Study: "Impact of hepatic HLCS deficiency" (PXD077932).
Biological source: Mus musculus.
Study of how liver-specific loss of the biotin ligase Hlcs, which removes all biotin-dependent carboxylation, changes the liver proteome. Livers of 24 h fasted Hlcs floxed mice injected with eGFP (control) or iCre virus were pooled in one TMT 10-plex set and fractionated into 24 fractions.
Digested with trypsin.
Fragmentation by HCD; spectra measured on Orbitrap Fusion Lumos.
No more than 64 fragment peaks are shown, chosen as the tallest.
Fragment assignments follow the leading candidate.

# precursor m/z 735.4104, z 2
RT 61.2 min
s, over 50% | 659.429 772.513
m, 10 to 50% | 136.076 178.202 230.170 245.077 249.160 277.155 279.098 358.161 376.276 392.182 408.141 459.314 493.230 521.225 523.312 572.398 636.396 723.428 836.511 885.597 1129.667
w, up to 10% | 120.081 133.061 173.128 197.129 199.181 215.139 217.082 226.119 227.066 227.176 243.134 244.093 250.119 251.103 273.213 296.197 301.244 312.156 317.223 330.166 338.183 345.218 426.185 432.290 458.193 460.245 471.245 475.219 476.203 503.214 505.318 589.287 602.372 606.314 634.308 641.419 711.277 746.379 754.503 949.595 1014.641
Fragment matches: 376.276 [y1], 523.312 [y2], 636.396 [y3], 723.428 [y4], 836.511 [y5], 949.595 [y6], 277.155 [b2], 392.182 [b3], 521.225 [b4], 634.308 [b5], 459.314 [y2-CH4SO], 572.398 [y3-CH4SO], 659.429 [y4-CH4SO], 772.513 [y5-CH4SO], 885.597 [y6-CH4SO], 1014.641 [y7-CH4SO], 1129.667 [y8-CH4SO], 503.214 [b4-H2O], 249.160 [a2], 493.230 [a4], 606.314 [a5], 358.161 [internal-DEI], 408.141 [internal-YDE], 471.245 [internal-DEII], 136.076 [Imm-Y], 230.170 [cleaved tag]
Suggested sequence: LYDEIISLM[+15.9949]K[+229.1629] (99%)
Mods: oxidation on M9 and a TMT 6/10/11-plex tag on K10 | Theoretical neutral mass: 1468.8050 Da | Precursor mass error: +0.8 ppm | Explained intensity: 76% | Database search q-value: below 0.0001 | Order taken from the database: L1-Y2